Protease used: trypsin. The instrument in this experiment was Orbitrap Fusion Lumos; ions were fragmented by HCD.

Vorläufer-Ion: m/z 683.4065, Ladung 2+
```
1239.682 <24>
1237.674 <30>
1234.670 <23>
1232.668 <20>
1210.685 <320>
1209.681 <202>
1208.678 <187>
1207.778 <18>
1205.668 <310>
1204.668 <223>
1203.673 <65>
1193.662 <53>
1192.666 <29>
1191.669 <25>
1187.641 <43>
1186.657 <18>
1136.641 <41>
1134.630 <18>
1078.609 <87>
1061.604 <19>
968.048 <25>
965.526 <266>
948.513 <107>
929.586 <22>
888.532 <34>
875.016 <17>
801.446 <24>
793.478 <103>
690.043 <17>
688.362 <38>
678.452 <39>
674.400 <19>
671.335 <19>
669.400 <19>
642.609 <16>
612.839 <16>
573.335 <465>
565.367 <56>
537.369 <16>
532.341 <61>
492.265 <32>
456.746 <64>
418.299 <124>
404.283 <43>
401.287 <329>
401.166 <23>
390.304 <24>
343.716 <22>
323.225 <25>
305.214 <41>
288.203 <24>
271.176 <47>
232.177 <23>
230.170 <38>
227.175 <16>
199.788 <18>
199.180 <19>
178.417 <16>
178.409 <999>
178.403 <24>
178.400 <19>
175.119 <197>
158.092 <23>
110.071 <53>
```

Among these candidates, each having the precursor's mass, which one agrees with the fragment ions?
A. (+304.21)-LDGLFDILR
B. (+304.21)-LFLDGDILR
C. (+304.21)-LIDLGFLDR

Final answer: B, (+304.21)-LFLDGDILR. Matched b and y ions by option: 7 for A, 13 for B and 3 for C.

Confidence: near certain, 99%
Peaks accounted for: 573.335 is y5; 401.287 is y3; 965.526 is b6; 175.119 is y1; 418.299 is b1; 948.513 is y8; 793.478 is b4; 1078.609 is b7; 565.367 is b2; 271.176 is y2-17; 305.214 is cleaved tag; 678.452 is b3; 688.362 is y6; 390.304 is a1; 801.446 is y7; 288.203 is y2; 158.092 is y1-17; 401.166 is int LDGD; 674.400 is precursor-18^2; 671.335 is y6-17; 537.369 is a2